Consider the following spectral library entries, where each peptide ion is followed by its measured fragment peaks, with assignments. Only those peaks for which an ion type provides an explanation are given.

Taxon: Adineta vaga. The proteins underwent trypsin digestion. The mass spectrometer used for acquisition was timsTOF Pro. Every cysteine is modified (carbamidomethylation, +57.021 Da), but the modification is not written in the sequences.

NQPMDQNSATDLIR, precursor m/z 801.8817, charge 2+
<pre>
    mz[243.113]=2 [b2]
    mz[617.360]=2 [y5]
    mz[688.408]=3 [y6]
    mz[775.429]=8 [y7]
    mz[792.879]=3 [parent-H2O(2+)]
    mz[889.471]=11 [y8]
    mz[1017.537]=3 [y9]
    mz[1132.555]=3 [y10]
    mz[1360.654]=100 [y12]
    mz[1470.707]=5 [y13-H2O]
    mz[1602.762]=36 [parent]
</pre>
Posterior probability: 0.99